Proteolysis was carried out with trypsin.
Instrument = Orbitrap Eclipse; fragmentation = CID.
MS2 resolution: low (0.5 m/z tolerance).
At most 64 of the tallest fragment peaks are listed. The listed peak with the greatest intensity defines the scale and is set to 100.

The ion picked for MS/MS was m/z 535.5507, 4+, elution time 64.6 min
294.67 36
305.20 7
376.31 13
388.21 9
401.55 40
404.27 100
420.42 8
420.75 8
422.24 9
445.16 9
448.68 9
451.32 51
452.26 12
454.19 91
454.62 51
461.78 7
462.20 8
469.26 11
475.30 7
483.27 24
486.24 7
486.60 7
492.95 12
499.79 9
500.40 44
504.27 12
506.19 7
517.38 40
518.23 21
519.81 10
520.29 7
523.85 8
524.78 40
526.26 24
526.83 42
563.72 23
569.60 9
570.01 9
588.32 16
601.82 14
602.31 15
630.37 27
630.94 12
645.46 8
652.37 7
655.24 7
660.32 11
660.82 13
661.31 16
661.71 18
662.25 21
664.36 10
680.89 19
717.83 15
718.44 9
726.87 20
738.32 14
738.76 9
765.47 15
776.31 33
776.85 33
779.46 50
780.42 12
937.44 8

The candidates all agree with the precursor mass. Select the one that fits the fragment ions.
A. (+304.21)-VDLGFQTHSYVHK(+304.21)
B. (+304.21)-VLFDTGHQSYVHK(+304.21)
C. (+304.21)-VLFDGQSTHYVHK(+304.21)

B ((+304.21)-VLFDTGHQSYVHK(+304.21)). Match counts for b and y ions: 12 for A, 21 for B and 16 for C.

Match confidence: almost certain, 99%
Labelled peaks: 451.32 (y1), 588.32 (y2), 294.67 (y2 2+), 401.55 (y7 3+), 630.37 (y8 2+), 420.75 (y8 3+), 680.89 (y9 2+), 454.62 (y9 3+), 738.32 (y10 2+), 404.27 (b1), 517.38 (b2), 664.36 (b3), 779.46 (b4), 645.46 (b9 2+), 726.87 (b10 2+), 776.31 (b11 2+), 717.83 (b10-H2O 2+), 376.31 (a1), 469.26 (b6 2+ or y5 2+), 601.82 (y7 2+ or b8 2+), 452.26 (y1 isotope), 780.42 (b4 isotope)